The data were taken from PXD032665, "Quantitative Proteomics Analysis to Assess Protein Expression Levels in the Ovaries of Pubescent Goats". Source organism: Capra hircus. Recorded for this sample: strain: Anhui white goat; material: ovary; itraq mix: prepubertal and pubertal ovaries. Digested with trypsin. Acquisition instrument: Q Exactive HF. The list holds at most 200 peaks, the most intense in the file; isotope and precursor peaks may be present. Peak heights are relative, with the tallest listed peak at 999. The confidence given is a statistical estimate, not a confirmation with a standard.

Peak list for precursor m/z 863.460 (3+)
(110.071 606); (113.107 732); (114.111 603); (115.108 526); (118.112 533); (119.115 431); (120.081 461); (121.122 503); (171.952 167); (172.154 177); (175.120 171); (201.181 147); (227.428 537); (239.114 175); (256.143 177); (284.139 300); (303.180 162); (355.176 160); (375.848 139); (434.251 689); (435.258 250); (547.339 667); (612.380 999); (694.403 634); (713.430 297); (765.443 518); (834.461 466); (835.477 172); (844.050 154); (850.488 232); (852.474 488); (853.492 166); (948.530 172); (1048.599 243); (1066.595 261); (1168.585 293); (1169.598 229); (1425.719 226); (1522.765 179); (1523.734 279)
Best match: (+304.21)-ELFASLTPWAC(+57.02)GTHTPVLAGR
Assignment confidence: high
Chemical formula: C110[13C]7H182N31[15N]O32S | Explained intensity: 82% | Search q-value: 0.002 | Precursor neutral mass: 2587.358 Da | Order taken from the database: L6-T7, W9-A10, C11-T13, P16-L18, A19-G20
Labelled peaks: 612.380 [y6], 113.107 [tag reporter], 434.251 [b1], 547.339 [b2], 694.403 [b3], 110.071 [H immonium], 114.111 [tag reporter], 118.112 [tag reporter], 115.108 [tag reporter], 765.443 [b4], 121.122 [tag reporter], 852.474 [b5], 834.461 [b5-H2O], 119.115 [tag reporter], 284.139 [int(PW)], 713.430 [y7], 1168.585 [y11], 1066.595 [b7], 435.258 [b1+i], 1048.599 [b7-H2O], 850.488 [y8], 1169.598 [y11+i], 1425.719 [y13], 1522.765 [y14], 256.143 [int(PW-CO)], 239.114 [int(TH)], 175.120 [y1], 303.180 [y3], 355.176 [int(PWA)]